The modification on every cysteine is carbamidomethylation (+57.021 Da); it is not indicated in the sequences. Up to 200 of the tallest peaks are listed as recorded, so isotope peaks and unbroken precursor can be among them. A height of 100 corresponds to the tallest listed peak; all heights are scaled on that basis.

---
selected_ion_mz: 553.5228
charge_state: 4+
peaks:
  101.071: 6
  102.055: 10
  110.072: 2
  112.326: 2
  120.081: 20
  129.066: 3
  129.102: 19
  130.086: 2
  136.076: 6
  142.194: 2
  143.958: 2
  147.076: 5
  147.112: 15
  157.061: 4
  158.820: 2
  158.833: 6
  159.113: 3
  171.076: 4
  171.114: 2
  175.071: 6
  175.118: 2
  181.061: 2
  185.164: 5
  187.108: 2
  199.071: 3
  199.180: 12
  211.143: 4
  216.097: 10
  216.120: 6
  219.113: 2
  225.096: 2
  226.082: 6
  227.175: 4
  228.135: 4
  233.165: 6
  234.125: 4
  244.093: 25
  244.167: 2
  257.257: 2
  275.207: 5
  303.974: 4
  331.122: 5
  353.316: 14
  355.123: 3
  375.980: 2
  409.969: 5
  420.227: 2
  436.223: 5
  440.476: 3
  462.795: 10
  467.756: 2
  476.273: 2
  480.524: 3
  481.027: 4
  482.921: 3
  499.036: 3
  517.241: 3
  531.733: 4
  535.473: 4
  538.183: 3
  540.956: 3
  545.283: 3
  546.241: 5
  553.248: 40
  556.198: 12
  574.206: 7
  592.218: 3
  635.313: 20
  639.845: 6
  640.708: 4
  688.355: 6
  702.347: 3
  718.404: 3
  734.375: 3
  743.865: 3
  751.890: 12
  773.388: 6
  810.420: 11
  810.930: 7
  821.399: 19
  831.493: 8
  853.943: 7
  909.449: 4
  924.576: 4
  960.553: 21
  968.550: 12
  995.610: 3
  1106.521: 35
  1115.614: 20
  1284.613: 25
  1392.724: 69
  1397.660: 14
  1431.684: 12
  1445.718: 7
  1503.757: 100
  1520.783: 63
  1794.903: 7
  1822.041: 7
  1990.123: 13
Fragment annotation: y1 = 147.112, y2 = 275.207, y6 = 718.404, y7 = 831.493, y8 = 968.550, y9 = 1115.614, y10++ = 639.845, y11 = 1392.724, y12 = 1520.783, y13++ = 810.420, y14++ = 853.943, b2 = 244.093, b3 = 331.122, b6 = 592.218, y1-H2O = 129.102, y1-NH3 = 130.086, y11-NH3++ = 688.355, y12-NH3 = 1503.757, y12-H2O++ = 751.890, b2-H2O = 226.082, b6-H2O = 574.206, a2 = 216.097, internal SS-CO = 147.076, internal SS-H2O = 157.061, internal SV-CO = 159.113, internal SS = 175.071, internal SV = 187.108, internal VQ = 228.135, imm(Q) = 101.071, imm(E) = 102.055, imm(H) = 110.072, imm(F) = 120.081, imm(Y) = 136.076
Peptide: NESSSSVQNYFHLDSLQKK (high)
Elemental formula: C95H147N27O34; Calculated monoisotopic mass: 2210.0604 Da; Precursor mass error: +0.8 ppm; Intensity explained: 52%; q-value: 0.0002; Protein match: Trafficking kinesin-binding protein 1 (TRAK1, Q9UPV9); Taxon: Homo sapiens; Measured neutral mass: 2210.062 Da; Order taken from the database: N1-E2, D14-Q17

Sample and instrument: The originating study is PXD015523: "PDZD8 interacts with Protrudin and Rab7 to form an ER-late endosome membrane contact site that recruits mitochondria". Material from Homo sapiens was analysed. Conditions of this sample: strain: HCT116; material: cells; treatment: DSP crosslinking; extract: immunoprecipitation, on-bead tryptic digest. Proteolysis: trypsin. MS/MS acquired on Q Exactive Plus. Fragment m/z values are singly charged equivalents where a charge could be assigned, and as recorded otherwise.